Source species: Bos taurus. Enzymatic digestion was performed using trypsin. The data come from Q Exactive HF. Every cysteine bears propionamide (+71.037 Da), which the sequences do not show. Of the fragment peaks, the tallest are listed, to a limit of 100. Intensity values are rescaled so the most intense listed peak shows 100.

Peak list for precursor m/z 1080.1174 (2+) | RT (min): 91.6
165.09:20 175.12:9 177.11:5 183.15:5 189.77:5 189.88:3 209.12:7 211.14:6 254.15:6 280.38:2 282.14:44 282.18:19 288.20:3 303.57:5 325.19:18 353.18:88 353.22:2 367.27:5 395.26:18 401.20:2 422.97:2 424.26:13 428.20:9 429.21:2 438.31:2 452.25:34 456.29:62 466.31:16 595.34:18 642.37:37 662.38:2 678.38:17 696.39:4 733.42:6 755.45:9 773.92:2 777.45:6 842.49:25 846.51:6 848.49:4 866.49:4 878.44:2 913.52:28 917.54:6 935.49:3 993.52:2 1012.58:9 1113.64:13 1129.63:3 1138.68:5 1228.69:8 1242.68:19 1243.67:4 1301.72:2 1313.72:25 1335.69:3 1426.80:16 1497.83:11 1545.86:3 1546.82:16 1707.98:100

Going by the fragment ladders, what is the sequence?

The precursor m/z of 1080.1174 at charge 2+ translates to a neutral mass of 2158.220 Da.

y series read C-terminus first; origin at water plus a proton (19.018):
y1 175.12: +156.10 = R
y2 288.20: +113.08 = L/I
y4 456.29: +168.09 = a gap (could be A + P, in either order)
y5 642.37: +186.08 = W
y6 755.45: +113.08 = L/I
y7 842.49: +87.04 = S
y8 913.52: +71.03 = A
y9 1012.58: +99.06 = V
y10 1113.64: +101.06 = T
y11 1242.68: +129.04 = E
y12 1313.72: +71.04 = A
y13 1426.80: +113.08 = L/I
y14 1497.83: +71.03 = A
y16 1707.98: +210.15 = a gap (could be L/I + P, in either order)
Going from the last y ion to the whole peptide (MH+): 451.25 = an unread stretch

For the b series, read from the N-terminus and start from a proton (1.007):
b ion 282.14: +281.13 = an unread stretch
b ion 353.18: +71.04 = A
b ion 452.25: +99.07 = V
b ion 662.38: +210.13 = a gap (could be L/I + P, in either order)
b ion 733.42: +71.04 = A
b ion 846.51: +113.09 = L/I
b ion 917.54: +71.03 = A

Sequence with mass gaps: <281.13>AV<210.13>ALAETVASLW<168.09>LR. Each L may be isoleucine.

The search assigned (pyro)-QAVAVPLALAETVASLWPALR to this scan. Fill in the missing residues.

(pyro)-QAV weighs 281.138, for the gap of 281.13.
PL weighs 210.137, for the gap of 210.13.
PA weighs 168.090, for the gap of 168.09.
The peptide's calculated mass is 2158.215 Da.

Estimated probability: 99%
Peak annotations: y1 = 175.12, PL-CO internal = 183.15, PL internal = 211.14, a3 = 254.15, b3 = 282.14, PLA internal = 282.18, y2 = 288.20, a4 = 325.19, b4 = 353.18, PLAL internal = 395.26, AETV internal = 401.20, a5 = 424.26, b5 = 452.25, y4 = 456.29, PLALAE internal = 595.34, y5 = 642.37, b7 = 662.38, b8 = 733.42, y6 = 755.45, y7 = 842.49, b9 = 846.51, y8 = 913.52, b10 = 917.54, y9 = 1012.58, y10 = 1113.64, b12-H2O = 1129.63, b13-H2O = 1228.69, y11 = 1242.68, y12 = 1313.72, y13 = 1426.80, y14 = 1497.83, y16 = 1707.98